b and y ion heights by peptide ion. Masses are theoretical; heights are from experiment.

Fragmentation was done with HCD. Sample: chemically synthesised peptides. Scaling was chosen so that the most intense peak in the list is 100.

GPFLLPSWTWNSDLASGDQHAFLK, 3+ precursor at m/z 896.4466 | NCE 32
147.113 12 y1
155.081 46 b2
260.197 12 y2
302.150 100 b3
407.265 20 y3
415.234 69 b4
458.238 2 y8(2+)
478.302 20 y4
501.754 7 y9(2+)
528.318 36 b5
537.272 4 y10(2+)
615.361 16 y5
743.420 21 y6
751.865 4 y14(2+)
844.905 6 y15(2+)
858.447 5 y7
895.429 9 y16(2+)
898.482 4 b8
915.468 22 y8
988.469 8 y17(2+)
1002.500 50 y9
1031.984 6 y18(2+)
1073.537 46 y10
1080.511 53 y19(2+)
1137.053 11 y20(2+)
1186.621 22 y11
1301.648 13 y12
1388.680 26 y13
1501.711 5 b13
1502.723 28 y14
1688.803 17 y15
1789.850 10 y16

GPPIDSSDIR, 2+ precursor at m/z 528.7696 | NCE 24
155.081 36 b2
175.119 1 y1
252.134 9 b3
288.203 16 y2
365.218 6 b4
403.230 1 y3
451.733 14 y8(2+)
480.245 5 b5
490.262 2 y4
500.259 7 y9(2+)
567.277 1 b6
577.294 9 y5
654.309 1 b7
692.321 20 y6
769.336 6 b8
805.405 12 y7
882.420 1 b9
902.458 100 y8

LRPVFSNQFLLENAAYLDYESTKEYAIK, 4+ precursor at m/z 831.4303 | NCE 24
147.113 10 y1
260.197 8 y2
270.192 19 b2
331.234 5 y3
407.732 13 b7(2+)
466.314 12 b4
470.261 4 y8(2+)
471.761 92 b8(2+)
494.297 3 y4
545.296 98 b9(2+)
601.838 95 b10(2+)
613.382 17 b5
616.314 8 y10(2+)
658.380 32 b11(2+)
673.827 6 y11(2+)
700.414 11 b6
707.684 12 y18(3+)
722.901 19 b12(2+)
730.369 17 y12(2+)
745.379 14 y19(3+)
779.922 4 b13(2+)
794.402 16 y20(3+)
811.901 38 y13(2+)
814.457 18 b7
815.441 32 b14(2+)
847.420 67 y14(2+)
850.960 6 b15(2+)
882.938 35 y15(2+)
932.491 4 b16(2+)
939.515 6 y8
939.960 75 y16(2+)
942.516 48 b8
1004.481 79 y17(2+)
1061.023 100 y18(2+)
1068.557 7 y9
1089.584 40 b9
1117.565 59 y19(2+)
1191.099 26 y20(2+)
1192.600 7 b20(2+)
1202.668 19 b10
1231.620 6 y10
1346.647 6 y11

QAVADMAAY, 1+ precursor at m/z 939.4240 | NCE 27
200.103 58 b2
299.171 100 b3
370.208 50 b4
485.235 77 b5
616.276 73 b6
687.313 70 b7
740.328 66 y7
758.350 81 b8

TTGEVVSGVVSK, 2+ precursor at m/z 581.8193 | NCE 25
147.113 3 y1
203.103 76 b2
234.145 14 y2
260.124 4 b3
333.213 11 y3
338.205 1 y7(2+)
387.740 2 y8(2+)
389.167 30 b4
432.282 2 y4
452.261 1 y9(2+)
480.772 2 y10(2+)
488.235 20 b5
489.303 16 y5
531.295 10 y11(2+)
576.335 52 y6
587.304 8 b6
674.336 2 b7
675.404 76 y7
731.357 1 b8
774.472 47 y8
830.425 3 b9
903.515 10 y9
929.494 2 b10
960.536 100 y10
1016.526 1 b11
1061.584 3 y11

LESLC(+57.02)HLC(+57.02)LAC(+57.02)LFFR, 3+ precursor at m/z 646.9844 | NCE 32
175.119 27 y1
243.134 60 b2
322.187 14 y2
407.207 7 y6(2+)
469.256 32 y3
582.340 33 y4
668.836 42 y10(2+)
740.340 14 b6
742.370 57 y5
748.852 45 y11(2+)
805.394 14 y12(2+)
813.408 62 y6
848.910 100 y13(2+)
913.431 32 y14(2+)
926.492 38 y7
1013.454 12 b8
1086.522 88 y8
1199.606 56 y9
1336.665 25 y10